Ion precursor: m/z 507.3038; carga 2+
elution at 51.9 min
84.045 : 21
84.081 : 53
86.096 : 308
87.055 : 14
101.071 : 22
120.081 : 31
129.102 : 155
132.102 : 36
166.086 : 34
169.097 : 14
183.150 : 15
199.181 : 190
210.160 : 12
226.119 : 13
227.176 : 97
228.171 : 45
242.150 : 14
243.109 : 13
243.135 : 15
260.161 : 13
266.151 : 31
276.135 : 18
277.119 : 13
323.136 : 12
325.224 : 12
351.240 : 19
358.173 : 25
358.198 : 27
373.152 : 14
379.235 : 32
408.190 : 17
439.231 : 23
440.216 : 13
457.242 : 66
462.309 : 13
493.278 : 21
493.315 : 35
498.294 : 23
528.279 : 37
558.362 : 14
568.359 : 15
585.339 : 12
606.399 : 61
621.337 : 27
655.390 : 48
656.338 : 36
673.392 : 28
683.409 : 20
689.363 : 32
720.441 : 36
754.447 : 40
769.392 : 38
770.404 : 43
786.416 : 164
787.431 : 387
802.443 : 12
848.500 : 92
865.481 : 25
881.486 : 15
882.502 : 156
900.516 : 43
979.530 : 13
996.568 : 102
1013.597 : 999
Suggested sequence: LINDKVAQL (confident, 99%)
Elemental formula: C45H80N12O14 | Precursor error: +1.3 ppm | Precursor neutral mass: 1012.593 Da | Residues the ladder does not order: K5-V6
Annotation: 84.045 is immonium Q-NH3, 84.081 is immonium K-NH3, 86.096 is immonium L/I, 87.055 is immonium N, 101.071 is immonium Q, 132.102 is y1+, 199.181 is a2+, 227.176 is b2+, 242.150 is y2-H2O+, 243.135 is y2-NH3+, 260.161 is y2+, 358.173 is NDK internal, 457.242 is NDKV internal, 498.294 is prec-H2O++, 558.362 is y5+, 673.392 is y6+, 683.409 is b6+, 754.447 is b7+, 770.404 is y7-NH3+, 787.431 is y7+, 865.481 is b8-NH3+, 882.502 is b8+, 900.516 is y8+, 1013.597 is prec+
Likely co-fragmented peptide: KVPPAINQF (2+, m/z 507.29): 166.086 is y1+, 228.171 is b2+, 325.224 is b3+, 408.190 is y3+, 493.315 is b5+, 606.399 is b6+, 689.363 is y6+, 720.441 is b7+, 786.416 is y7+, 848.500 is b8+

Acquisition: Organism: Homo sapiens. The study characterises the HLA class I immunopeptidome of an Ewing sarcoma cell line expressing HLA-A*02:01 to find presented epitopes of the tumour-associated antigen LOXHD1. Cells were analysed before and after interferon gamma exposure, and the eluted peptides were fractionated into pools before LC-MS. The spectra come from peptides that were not subjected to protease digestion. Spectra from Orbitrap Fusion.